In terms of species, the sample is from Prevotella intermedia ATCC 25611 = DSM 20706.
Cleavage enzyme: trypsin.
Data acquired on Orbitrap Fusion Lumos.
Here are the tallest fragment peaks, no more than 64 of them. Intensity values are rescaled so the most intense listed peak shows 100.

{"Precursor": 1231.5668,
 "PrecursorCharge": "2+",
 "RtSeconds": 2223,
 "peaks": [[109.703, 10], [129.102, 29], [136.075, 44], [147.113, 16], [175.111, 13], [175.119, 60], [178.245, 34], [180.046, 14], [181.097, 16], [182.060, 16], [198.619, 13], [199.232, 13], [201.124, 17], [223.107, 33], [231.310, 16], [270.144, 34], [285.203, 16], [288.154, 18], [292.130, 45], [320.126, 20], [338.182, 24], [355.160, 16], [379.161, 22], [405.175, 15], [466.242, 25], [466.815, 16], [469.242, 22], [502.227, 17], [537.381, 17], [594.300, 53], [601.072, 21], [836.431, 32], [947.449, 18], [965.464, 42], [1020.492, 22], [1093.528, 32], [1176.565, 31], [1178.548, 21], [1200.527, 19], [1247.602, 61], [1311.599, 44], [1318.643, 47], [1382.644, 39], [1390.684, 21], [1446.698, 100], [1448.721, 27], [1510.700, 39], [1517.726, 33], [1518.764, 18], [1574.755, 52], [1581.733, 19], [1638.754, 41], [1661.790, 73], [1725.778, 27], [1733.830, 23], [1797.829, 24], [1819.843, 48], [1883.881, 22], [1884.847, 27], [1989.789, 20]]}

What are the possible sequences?
ISSYQSASGAGAAAM[Oxidation]QELEQQYR
Estimated confidence: high, 99%
Other candidates: none

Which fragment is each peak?
y13-CH4SO+: 1446.698
y16-CH4SO+: 1661.790
y10-CH4SO+: 1247.602
y1+: 175.119
y4+: 594.300
y15-CH4SO+: 1574.755
y11-CH4SO+: 1318.643
y10+: 1311.599
immonium Y: 136.075
y7+: 965.464
y15+: 1638.754
y13+: 1510.700
y11+: 1382.644
b3-H2O+: 270.144
y14-CH4SO+: 1517.726
y6+: 836.431
y8+: 1093.528
y9-CH4SO+: 1176.565
y16+: 1725.778
y3+: 466.242
y2+: 338.182
int(SYQ): 379.161
y18+: 1883.881
y14+: 1581.733
b3+: 288.154
y7-H2O+: 947.449
b2+: 201.124